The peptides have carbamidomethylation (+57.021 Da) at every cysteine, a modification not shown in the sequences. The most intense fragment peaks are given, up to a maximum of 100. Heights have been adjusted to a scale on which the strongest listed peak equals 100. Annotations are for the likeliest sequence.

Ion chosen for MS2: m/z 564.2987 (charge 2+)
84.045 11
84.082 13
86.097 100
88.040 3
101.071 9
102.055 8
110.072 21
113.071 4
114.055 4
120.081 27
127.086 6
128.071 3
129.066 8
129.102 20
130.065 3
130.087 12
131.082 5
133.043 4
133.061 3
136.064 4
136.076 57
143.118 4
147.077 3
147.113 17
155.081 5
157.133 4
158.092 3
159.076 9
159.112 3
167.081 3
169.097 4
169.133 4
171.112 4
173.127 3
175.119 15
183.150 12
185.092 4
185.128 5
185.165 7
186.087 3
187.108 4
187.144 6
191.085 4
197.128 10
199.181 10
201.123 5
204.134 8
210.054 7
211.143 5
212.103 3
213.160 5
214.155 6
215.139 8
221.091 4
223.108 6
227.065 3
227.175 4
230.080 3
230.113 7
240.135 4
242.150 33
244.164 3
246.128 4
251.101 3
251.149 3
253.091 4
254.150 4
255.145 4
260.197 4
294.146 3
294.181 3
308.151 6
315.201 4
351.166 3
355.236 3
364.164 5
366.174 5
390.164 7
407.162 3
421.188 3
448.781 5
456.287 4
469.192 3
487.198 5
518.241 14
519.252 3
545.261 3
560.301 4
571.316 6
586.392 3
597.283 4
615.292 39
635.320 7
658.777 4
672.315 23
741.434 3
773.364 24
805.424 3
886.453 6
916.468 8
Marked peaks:
147.113: y1 +K
204.134: y2 +G
364.164: y3 +C
421.188: y4 +G
518.241: y5 +P
615.292: y6 +P
308.151: y6²⁺
672.315: y7 +G
773.364: y8 +T
886.453: y9 +L
129.066: b2 +GA
242.150: b3 +L
355.236: b4 +L
456.287: b5 +T
129.102: y1-H2O
130.087: y1-NH3
187.108: y2-NH3
101.071: a2
214.155: a3
84.082: Imm-K-NH3
86.097: Imm-L/I
133.043: Imm-C(cam)
Assignment: GALLTGPPGCGK
Confidence: 99%
Chemical formula: C48H82N14O15S; Calculated monoisotopic mass: 1126.5805 Da; Taxon: Caenorhabditis elegans; Measured neutral mass: 1126.583 Da; Order taken from the database: G1-A2

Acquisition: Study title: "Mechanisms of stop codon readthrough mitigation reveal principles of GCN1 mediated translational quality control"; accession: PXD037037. Species listed for the study: Caenorhabditis elegans and Homo sapiens. Proteins were digested with trypsin. These are HCD spectra acquired on Q Exactive HF.